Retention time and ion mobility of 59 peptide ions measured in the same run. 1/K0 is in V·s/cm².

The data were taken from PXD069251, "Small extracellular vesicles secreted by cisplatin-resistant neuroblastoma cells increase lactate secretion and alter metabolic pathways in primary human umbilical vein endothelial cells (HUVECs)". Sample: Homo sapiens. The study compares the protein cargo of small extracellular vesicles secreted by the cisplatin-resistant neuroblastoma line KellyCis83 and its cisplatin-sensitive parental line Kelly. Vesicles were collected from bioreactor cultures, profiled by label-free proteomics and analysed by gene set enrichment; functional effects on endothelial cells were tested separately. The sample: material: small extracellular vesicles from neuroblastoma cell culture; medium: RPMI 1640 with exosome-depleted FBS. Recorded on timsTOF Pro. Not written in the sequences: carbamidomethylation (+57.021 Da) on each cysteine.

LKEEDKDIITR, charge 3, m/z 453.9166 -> 1/K0 0.772, RT 11.6 min
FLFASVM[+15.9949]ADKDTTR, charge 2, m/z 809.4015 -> 1/K0 1.140, RT 27.7 min
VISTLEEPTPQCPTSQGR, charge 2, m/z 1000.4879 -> 1/K0 1.129, RT 24.0 min
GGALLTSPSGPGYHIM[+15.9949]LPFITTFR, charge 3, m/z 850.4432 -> 1/K0 0.973, RT 52.3 min
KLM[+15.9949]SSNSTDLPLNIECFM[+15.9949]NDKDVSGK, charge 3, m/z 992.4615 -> 1/K0 1.046, RT 33.4 min
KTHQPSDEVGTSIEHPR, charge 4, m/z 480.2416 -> 1/K0 0.803, RT 10.5 min
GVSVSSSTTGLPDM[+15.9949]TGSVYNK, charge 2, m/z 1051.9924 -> 1/K0 1.160, RT 26.3 min
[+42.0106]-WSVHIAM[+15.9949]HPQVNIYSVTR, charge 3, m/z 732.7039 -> 1/K0 1.011, RT 33.3 min
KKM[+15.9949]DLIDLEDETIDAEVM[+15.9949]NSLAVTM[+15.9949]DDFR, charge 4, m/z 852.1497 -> 1/K0 1.017, RT 53.4 min
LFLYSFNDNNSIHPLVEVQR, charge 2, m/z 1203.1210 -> 1/K0 1.294, RT 44.3 min
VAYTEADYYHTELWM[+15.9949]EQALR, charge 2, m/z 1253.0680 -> 1/K0 1.294, RT 36.8 min
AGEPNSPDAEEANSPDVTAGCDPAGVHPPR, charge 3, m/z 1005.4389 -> 1/K0 1.027, RT 23.4 min
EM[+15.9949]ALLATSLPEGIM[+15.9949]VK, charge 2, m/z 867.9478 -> 1/K0 1.098, RT 41.0 min
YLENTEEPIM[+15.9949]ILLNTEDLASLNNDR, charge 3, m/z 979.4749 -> 1/K0 1.021, RT 57.4 min
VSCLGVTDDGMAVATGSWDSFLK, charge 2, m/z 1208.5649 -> 1/K0 1.297, RT 51.8 min
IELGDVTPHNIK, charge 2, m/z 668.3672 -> 1/K0 0.999, RT 24.9 min
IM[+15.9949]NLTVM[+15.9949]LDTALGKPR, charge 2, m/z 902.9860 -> 1/K0 1.207, RT 33.8 min
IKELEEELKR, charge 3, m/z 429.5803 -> 1/K0 0.752, RT 15.1 min
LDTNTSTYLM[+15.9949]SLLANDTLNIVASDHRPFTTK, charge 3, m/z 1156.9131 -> 1/K0 1.145, RT 51.8 min
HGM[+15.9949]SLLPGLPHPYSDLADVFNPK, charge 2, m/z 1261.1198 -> 1/K0 1.305, RT 47.8 min
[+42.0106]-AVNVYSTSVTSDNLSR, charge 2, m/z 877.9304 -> 1/K0 1.143, RT 35.4 min
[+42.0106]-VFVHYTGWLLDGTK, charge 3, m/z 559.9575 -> 1/K0 0.827, RT 52.7 min
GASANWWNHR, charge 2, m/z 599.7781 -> 1/K0 0.909, RT 17.2 min
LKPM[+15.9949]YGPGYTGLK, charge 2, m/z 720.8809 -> 1/K0 1.008, RT 19.3 min
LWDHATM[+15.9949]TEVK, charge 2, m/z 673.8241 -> 1/K0 0.985, RT 15.5 min
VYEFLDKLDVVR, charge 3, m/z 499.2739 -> 1/K0 0.818, RT 40.1 min
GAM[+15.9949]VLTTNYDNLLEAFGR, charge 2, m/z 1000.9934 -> 1/K0 1.196, RT 50.5 min
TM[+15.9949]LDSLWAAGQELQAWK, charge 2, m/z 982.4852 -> 1/K0 1.271, RT 50.8 min
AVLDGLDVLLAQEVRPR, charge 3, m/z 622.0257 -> 1/K0 0.942, RT 49.4 min
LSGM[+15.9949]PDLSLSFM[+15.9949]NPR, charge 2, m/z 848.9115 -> 1/K0 1.071, RT 35.8 min
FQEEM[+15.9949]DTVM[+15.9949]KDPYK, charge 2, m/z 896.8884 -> 1/K0 1.100, RT 15.2 min
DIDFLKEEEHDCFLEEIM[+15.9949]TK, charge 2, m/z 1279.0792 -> 1/K0 1.301, RT 43.8 min
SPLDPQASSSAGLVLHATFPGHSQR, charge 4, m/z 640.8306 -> 1/K0 0.951, RT 33.1 min
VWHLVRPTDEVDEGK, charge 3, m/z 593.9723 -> 1/K0 0.876, RT 22.5 min
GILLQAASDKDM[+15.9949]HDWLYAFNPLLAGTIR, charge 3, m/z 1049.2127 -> 1/K0 1.130, RT 55.0 min
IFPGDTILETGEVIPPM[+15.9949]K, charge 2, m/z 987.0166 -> 1/K0 1.278, RT 44.9 min
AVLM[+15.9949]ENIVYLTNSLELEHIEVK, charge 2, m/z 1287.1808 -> 1/K0 1.402, RT 51.0 min
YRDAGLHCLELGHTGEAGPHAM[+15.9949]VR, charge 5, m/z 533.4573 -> 1/K0 0.886, RT 18.9 min
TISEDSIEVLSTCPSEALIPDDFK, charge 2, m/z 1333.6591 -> 1/K0 1.358, RT 51.1 min
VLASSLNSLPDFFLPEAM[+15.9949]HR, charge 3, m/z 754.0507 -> 1/K0 0.997, RT 50.4 min
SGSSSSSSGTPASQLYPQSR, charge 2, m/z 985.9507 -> 1/K0 1.131, RT 19.3 min
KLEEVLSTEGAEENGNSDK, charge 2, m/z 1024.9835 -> 1/K0 1.134, RT 19.0 min
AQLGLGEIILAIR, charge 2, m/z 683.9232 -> 1/K0 0.994, RT 54.0 min
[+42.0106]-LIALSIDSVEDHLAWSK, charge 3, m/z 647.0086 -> 1/K0 0.937, RT 54.3 min
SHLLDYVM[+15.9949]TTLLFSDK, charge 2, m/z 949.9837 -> 1/K0 1.152, RT 47.7 min
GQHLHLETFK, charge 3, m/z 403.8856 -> 1/K0 0.766, RT 14.7 min
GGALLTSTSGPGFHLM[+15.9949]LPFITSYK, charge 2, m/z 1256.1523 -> 1/K0 1.385, RT 52.5 min
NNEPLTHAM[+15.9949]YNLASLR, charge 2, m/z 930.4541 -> 1/K0 1.135, RT 28.6 min
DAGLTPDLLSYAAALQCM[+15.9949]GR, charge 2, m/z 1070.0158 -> 1/K0 1.206, RT 52.8 min
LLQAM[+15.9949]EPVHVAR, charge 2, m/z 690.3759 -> 1/K0 1.009, RT 18.6 min
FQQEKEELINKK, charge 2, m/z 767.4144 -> 1/K0 1.046, RT 10.8 min
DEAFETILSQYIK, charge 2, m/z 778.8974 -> 1/K0 1.048, RT 53.9 min
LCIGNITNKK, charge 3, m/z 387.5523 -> 1/K0 0.711, RT 17.0 min
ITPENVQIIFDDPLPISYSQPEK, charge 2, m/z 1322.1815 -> 1/K0 1.343, RT 53.0 min
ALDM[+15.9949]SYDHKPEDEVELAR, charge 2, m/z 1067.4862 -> 1/K0 1.203, RT 21.2 min
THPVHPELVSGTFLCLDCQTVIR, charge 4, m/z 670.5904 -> 1/K0 0.984, RT 39.5 min
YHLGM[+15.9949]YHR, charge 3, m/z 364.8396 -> 1/K0 0.683, RT 9.9 min
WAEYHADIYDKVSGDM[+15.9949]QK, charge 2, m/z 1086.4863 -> 1/K0 1.193, RT 23.8 min
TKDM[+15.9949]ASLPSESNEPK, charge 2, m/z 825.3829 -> 1/K0 1.053, RT 11.8 min